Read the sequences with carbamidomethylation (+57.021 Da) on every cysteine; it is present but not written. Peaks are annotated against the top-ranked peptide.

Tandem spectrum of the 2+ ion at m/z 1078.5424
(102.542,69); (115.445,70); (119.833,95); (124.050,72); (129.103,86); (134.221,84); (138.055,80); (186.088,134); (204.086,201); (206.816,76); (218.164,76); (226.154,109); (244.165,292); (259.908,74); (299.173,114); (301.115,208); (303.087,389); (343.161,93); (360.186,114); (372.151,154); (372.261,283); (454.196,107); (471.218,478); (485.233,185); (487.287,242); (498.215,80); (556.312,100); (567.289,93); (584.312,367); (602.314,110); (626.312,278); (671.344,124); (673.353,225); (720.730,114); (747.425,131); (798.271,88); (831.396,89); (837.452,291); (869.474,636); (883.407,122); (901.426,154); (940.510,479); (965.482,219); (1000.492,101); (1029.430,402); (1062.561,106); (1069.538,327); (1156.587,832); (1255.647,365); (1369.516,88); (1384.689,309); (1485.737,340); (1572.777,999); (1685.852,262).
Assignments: y2 +PK = 244.17, y3 +K = 372.26, y4 +D = 487.29, y5 +N(+0.98) = 602.31, y6 +A = 673.35, y8 +PV = 869.47, y9 +A = 940.51, y10 +E = 1069.54, y11 +S = 1156.59, y12 +V = 1255.65, y13 +E = 1384.69, y14 +T = 1485.74, y15 +S = 1572.78, y16 +I = 1685.85, b4 = 343.16, b5 +Q = 471.22, b6 +I = 584.31, b7 +S = 671.34, b9 +TE = 901.43, b10 +V = 1000.49, y1-H2O = 129.10, y2-H2O = 226.15, b5-NH3 = 454.20, b9-H2O = 883.41, a6 = 556.31, internal-GQ = 186.09, internal-GQI = 299.17, internal-DGQ = 301.12, internal-ADGQ = 372.15, internal-PVAN(+0.98)D = 498.22, internal-PVAN(+0.98)DK = 626.31
Likeliest peptide: VADGQISTEVSEAPVAN(+0.98)DKPK, 99%
Modified residues: deamidation on N17
Theoretical neutral mass: 2155.0645 Da
Precursor error: +2.7 ppm
Matched intensity: 73%
Cleavages seen: 15 of 20
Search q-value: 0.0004
Precursor neutral mass: 2155.070 Da
Order taken from the database: V1-G4, P14-V15, P20-K21

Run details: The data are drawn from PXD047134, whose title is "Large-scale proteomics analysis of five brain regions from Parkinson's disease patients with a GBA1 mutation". The sample is from Homo sapiens. Recorded for this sample: material: brain tissue; clinical group: idiopathic Parkinson's disease. Proteins were subjected to digestion with trypsin. Note that the data were acquired on Q Exactive HF with HCD fragmentation.